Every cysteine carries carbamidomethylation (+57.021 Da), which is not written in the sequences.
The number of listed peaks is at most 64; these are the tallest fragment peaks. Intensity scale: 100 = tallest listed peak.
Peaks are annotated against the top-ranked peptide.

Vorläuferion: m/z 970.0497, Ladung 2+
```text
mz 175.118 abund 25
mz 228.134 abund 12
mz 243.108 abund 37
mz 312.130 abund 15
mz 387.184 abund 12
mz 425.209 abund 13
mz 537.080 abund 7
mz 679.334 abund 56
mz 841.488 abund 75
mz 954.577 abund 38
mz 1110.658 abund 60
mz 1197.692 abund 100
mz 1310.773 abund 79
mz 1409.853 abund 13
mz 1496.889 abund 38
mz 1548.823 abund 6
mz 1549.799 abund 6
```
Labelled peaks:
175.12,y1
243.11,b2
312.13,b3-H2O
425.21,b4-H2O
841.49,y7
954.58,y8
1110.66,y10
1197.69,y11
1310.77,y12
1409.85,y13
1496.89,y14
Sequence: NQSLSVLSGVLPAQELKR
Match probability: 99%
Modified residues: none | Elemental formula: C84H147N25O27 | Calculated mass: 1938.0898 Da | Mass error: -2.6 ppm | Explained intensity: 83% | Backbone bonds with an ion: 9 of 17 | Protein's organism: Pseudomonas putida

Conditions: Organism(s): Pseudomonas putida KT2440. Sample conditions: strain: PaW85 (KT2440 isogenic); material: whole cells; genotype: rluA deletion; medium: M9 glucose + casamino acids; time: mid-log phase. Protease used: trypsin. What were the spectra measured on? LTQ Orbitrap XL.